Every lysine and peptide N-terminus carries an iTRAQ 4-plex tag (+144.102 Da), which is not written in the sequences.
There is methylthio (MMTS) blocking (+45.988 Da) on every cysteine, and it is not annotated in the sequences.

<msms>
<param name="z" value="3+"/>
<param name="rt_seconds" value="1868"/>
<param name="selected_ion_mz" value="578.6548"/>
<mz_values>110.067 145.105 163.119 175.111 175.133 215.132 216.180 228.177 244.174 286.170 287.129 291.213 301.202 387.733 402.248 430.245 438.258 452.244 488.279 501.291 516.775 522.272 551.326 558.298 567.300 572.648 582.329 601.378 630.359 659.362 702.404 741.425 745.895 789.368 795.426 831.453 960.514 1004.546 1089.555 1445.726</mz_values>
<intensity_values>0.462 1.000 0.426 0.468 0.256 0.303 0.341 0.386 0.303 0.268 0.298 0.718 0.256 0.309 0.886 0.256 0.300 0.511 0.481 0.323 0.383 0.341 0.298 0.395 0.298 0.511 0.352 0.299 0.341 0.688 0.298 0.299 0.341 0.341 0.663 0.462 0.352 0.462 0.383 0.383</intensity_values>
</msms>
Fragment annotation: 488.279 y4; 601.378 y5 +L; 702.404 y6 +T; 831.453 y7 +E; 960.514 y8 +E; 1089.555 y9 +E; 745.895 y11^2+ +EK; 244.174 b1 +V; 387.733 b4^2+ +EKE; 516.775 b6^2+ +EE; 567.300 b7^2+ +T; 659.362 b9^2+ +LA; 558.298 b7-18^2+; 216.180 a1; 572.648 parent-18^3+
Likeliest peptide: VEKEEETLALER
Chance of being right: 0.99
Modified residues: only the fixed ones
Error: -1.4 ppm
Explained intensity: 36%
Bond coverage: 8 of 11
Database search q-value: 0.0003

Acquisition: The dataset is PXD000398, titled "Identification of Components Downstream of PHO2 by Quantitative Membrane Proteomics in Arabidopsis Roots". This sample is of Arabidopsis thaliana origin. Recorded for this sample: material: root; fraction: SCX fraction 48. The proteins had been digested by trypsin. Acquisition was done on TripleTOF 5600.